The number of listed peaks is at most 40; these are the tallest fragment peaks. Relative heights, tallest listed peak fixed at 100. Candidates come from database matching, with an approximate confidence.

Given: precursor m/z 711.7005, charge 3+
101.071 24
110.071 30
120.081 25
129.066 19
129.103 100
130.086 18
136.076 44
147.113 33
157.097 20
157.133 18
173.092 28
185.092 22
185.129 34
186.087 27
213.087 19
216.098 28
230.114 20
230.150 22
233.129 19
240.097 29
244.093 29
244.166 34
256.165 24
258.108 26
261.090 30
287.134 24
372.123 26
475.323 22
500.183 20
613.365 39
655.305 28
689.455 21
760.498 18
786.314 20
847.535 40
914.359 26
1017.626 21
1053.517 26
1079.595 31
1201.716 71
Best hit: QEMETGQQPSGLSATLTKVK (good)
Chemical formula: C89H153N25O33S
Calculated mass: 2132.0783 Da
Precursor mass error: +0.6 ppm
Intensity explained: 45%
Bond coverage: 7 of 19
Stretches of unproven order: Q1-E2, M3-Q8, P9-S10, G11-S13, T15-L16, T17-V19
Peaks accounted for: {"101.071": "a1", "129.103": "y1-H2O", "130.086": "y1-NH3", "147.113": "y1", "230.114": "a2", "240.097": "b2-H2O", "258.108": "b2", "287.134": "internal TGQ", "372.123": "b3-NH3", "475.323": "y4", "500.183": "b4-H2O", "689.455": "y6", "760.498": "y7", "786.314": "b7-H2O", "914.359": "b8-H2O", "1017.626": "y10", "1201.716": "y12"}

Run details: Sample conditions: run type: standard. Fragmentation was done with HCD. No biological sample was used; the peptides were synthesised.